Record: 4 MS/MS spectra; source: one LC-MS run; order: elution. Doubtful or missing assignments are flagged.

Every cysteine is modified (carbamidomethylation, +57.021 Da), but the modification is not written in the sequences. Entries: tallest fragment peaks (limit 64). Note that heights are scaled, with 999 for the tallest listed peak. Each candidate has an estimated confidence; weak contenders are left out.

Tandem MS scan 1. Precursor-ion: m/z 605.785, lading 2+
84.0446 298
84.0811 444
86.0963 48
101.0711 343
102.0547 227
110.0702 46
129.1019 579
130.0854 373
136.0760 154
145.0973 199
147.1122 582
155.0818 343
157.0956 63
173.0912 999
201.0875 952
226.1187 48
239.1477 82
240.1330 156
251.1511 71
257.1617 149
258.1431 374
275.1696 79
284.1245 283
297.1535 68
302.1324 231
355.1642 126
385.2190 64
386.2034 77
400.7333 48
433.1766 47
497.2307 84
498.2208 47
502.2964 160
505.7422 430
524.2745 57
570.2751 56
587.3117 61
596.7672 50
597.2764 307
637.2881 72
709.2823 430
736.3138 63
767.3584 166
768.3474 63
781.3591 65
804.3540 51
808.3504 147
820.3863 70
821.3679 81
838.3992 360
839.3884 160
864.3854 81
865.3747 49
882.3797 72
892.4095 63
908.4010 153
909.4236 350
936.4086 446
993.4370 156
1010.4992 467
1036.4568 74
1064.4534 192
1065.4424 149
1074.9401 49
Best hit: AETAAQDVQQK + a sodium ion in place of a proton (+21.982 Da) (site open)
Probability: 0.90
Assignments: 84.0446 -> E-H2O immonium, 84.0811 -> K-NH3 immonium, 101.0711 -> Q immonium, 102.0547 -> E immonium, 129.1019 -> y1-H2O, 130.0854 -> y1-NH3, 147.1122 -> y1, 173.0912 -> a2, 201.0875 -> b2, 257.1617 -> y2-H2O, 258.1431 -> y2-NH3, 275.1696 -> y2, 284.1245 -> b3-H2O, 302.1324 -> b3, 355.1642 -> b4-H2O, 385.2190 -> y3-H2O, 386.2034 -> y3-NH3, 497.2307 -> y9-NH3²⁺, 502.2964 -> y4, 505.7422 -> y9²⁺, 570.2751 -> y10²⁺, 597.2764 -> precursor-NH3²⁺, 709.2823 -> b7, 767.3584 -> y6, 808.3504 -> b8, 820.3863 -> y7-H2O, 821.3679 -> y7-NH3, 838.3992 -> y7, 892.4095 -> y8-NH3, 908.4010 -> a9, 909.4236 -> y8, 936.4086 -> b9, 1010.4992 -> y9, 1036.4568 -> a10, 1064.4534 -> b10

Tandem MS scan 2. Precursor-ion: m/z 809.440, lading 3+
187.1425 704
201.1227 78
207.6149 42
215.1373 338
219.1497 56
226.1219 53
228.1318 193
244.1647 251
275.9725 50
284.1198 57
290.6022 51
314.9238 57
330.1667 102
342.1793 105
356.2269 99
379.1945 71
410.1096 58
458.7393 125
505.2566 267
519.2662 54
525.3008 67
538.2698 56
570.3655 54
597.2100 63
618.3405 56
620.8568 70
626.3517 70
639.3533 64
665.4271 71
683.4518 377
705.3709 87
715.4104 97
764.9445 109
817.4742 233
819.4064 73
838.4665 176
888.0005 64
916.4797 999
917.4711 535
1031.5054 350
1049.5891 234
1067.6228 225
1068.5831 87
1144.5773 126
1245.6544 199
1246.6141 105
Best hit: TLLNKLPADTITLDPNSIGSVDK with an M+1 precursor
Probability: 0.99
Modifications: none
Chemical formula: C106H181N27O37
Assignments: 187.1425 -> a2, 201.1227 -> SI internal, 215.1373 -> b2, 228.1318 -> LN internal, 330.1667 -> DTI internal, 356.2269 -> LNK internal, 458.7393 -> y9²⁺, 505.2566 -> y5, 525.3008 -> b10-H2O²⁺, 570.3655 -> b5, 618.3405 -> y6, 665.4271 -> b6-H2O, 683.4518 -> b6, 705.3709 -> y7, 819.4064 -> y8, 916.4797 -> y9, 1031.5054 -> y10, 1049.5891 -> b10-H2O, 1067.6228 -> b10, 1144.5773 -> y11, 1245.6544 -> y12

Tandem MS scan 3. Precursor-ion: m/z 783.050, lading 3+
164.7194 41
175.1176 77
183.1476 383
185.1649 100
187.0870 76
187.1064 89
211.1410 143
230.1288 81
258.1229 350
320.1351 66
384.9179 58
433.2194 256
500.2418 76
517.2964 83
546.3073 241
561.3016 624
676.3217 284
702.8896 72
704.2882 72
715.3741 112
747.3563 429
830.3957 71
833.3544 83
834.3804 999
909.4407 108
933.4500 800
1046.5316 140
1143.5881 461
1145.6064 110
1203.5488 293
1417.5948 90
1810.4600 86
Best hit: AWLTKDPMMEPIVSADGLSER with an M+1 precursor
Probability: 0.99
Modifications: none
Chemical formula: C102H164N26O33S2
Assignments: 175.1176 -> y1, 183.1476 -> PI-CO internal, 187.1064 -> VS internal, 211.1410 -> PI internal, 230.1288 -> a2, 258.1229 -> b2, 561.3016 -> y5, 676.3217 -> y6, 715.3741 -> b6, 747.3563 -> y7, 834.3804 -> y8, 933.4500 -> y9, 1046.5316 -> y10, 1143.5881 -> y11, 1203.5488 -> b10

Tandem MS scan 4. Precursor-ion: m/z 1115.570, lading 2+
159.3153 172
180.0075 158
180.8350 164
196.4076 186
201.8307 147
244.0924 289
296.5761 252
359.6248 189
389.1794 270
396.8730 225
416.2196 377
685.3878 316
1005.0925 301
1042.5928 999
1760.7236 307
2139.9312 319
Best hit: DQLEDVPYQVPLFGVLPDGK with an M+1 precursor
Probability: 0.55
Next best: DQLEDVPYQ[+0.9840]VPLFGVLPDGK, 0.05
A deamidated peptide is hard to tell from a heavier isotope of the unmodified one.
Assignments (first sequence): 244.0924 -> b2, 389.1794 -> PYQ internal, 416.2196 -> y4, 685.3878 -> y7, 1042.5928 -> y10

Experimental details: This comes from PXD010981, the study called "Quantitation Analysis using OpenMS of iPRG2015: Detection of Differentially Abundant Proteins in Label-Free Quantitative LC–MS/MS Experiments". Taxon: Saccharomyces cerevisiae. Benchmark study testing how statistical analysis affects the detection of differentially abundant proteins in label-free LC-MS/MS. Four samples with a constant yeast tryptic digest background were spiked with six proteins at different known amounts, and each sample was analysed in three acquisitions. This project holds the OpenMS analysis exported to mzTab. Recorded for this sample: strain: S288c (ATCC 204508); material: tryptic digest of whole cells with spiked-in protein digests; spike-in mixture: sample 1. The proteins were cleaved with trypsin. Acquisition: HCD on Q Exactive.